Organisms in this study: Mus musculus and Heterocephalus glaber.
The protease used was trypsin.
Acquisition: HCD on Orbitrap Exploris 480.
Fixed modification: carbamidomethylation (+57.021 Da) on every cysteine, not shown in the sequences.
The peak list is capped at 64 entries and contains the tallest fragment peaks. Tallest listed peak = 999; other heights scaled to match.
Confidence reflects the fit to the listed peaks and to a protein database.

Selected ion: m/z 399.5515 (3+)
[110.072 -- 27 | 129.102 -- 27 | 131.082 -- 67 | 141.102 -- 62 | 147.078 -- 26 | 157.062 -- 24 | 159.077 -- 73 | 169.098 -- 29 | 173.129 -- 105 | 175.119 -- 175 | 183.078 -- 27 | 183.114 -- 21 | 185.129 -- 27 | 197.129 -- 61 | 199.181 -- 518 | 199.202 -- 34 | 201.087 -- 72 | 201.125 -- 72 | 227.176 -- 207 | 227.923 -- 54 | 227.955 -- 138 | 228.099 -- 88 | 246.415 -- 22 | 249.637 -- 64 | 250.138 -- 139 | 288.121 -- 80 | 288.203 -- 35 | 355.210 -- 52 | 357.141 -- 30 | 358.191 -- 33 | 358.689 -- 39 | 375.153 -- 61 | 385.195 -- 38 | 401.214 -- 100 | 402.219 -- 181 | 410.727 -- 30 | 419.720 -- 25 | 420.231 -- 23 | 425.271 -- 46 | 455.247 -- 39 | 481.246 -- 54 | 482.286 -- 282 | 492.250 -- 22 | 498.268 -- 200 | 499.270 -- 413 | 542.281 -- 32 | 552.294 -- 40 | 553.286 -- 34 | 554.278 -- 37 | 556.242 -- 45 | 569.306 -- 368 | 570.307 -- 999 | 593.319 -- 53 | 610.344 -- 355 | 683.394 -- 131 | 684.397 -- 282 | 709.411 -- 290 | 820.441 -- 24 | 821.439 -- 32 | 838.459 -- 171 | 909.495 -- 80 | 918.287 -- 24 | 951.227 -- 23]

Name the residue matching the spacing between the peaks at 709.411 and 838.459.
The match is glutamate (E): gap 129.048, residue mass 129.043.

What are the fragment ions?
- y1 +R, 175.12
- y2 +L, 288.20
- y4 +GH, 482.29
- y5 +Q, 610.34
- y6 +V, 709.41
- y6^2, 355.21
- y7 +E, 838.46
- y8 +A, 909.50
- y8^2, 455.25
- y10^2 +SS, 542.28
- b2 +LS, 201.13
- y5-NH3, 593.32
- y7-H2O, 820.44
- y7-NH3, 821.44
- y7-H2O^2, 410.73
- b2-H2O, 183.11
- a2, 173.13
- internal SAE, 288.12
- internal SSAE, 375.15
- imm H, 110.07

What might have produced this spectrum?
LSSAEVQGHLR, 99%